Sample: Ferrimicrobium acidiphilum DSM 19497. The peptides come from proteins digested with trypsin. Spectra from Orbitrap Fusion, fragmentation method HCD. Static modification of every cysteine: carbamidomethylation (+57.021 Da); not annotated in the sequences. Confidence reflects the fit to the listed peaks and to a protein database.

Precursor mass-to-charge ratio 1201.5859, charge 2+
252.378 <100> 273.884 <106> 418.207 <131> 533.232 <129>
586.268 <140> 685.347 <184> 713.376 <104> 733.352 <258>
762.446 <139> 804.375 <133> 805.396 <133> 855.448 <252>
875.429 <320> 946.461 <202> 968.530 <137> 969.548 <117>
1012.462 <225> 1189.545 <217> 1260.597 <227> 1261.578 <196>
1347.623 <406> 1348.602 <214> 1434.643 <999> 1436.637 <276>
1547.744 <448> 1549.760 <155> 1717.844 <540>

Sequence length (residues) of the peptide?
Residues: 24.

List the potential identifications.
EVLDEVGLLSSANEAAASLDADGR
Reliability: 99%

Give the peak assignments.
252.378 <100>[n/a] 273.884 <106>[n/a] 418.207 <131>[y4] 533.232 <129>[y5]
586.268 <140>[b5] 685.347 <184>[b6] 713.376 <104>[n/a] 733.352 <258>[y7]
762.446 <139>[n/a] 804.375 <133>[y8] 805.396 <133>[n/a] 855.448 <252>[b8]
875.429 <320>[y9] 946.461 <202>[y10] 968.530 <137>[b9] 969.548 <117>[n/a]
1012.462 <225>[n/a] 1189.545 <217>[y12] 1260.597 <227>[y13] 1261.578 <196>[n/a]
1347.623 <406>[y14] 1348.602 <214>[n/a] 1434.643 <999>[y15] 1436.637 <276>[n/a]
1547.744 <448>[y16] 1549.760 <155>[n/a] 1717.844 <540>[y18]